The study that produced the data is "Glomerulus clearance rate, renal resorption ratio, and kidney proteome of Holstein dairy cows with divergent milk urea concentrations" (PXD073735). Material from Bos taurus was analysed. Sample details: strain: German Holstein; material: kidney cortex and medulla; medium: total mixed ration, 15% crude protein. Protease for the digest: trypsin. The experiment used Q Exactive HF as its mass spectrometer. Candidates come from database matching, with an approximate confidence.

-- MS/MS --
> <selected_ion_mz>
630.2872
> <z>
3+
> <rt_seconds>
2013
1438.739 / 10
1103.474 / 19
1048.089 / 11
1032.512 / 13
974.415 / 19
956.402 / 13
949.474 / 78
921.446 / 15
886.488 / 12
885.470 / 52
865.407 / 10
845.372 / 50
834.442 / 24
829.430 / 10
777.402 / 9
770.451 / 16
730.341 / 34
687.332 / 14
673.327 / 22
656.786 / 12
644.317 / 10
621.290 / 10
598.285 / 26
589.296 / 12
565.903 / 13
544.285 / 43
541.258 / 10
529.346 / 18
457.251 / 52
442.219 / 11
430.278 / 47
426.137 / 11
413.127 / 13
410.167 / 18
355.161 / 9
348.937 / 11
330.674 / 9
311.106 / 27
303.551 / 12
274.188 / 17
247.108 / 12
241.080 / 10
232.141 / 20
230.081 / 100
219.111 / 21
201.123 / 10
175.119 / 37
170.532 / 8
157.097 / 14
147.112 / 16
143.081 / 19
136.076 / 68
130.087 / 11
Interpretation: AADSTIQVEEN(deam)GESPQGR, almost certain, 99%
Modifications: deamidation on N11 | Molecular formula: C75H121N23O34 | Calculated mass: 1887.8446 Da | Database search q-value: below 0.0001
Peaks accounted for: {"b2": 143.081, "y1": 175.119, "y2": 232.141, "y4": 457.251, "b6-H2O": 541.258, "y5": 544.285, "y12-H2O++": 656.786, "y6": 673.327, "b7": 687.332, "y7": 730.341, "y8": 845.372, "y9-H2O": 956.402, "y9": 974.415, "y10": 1103.474}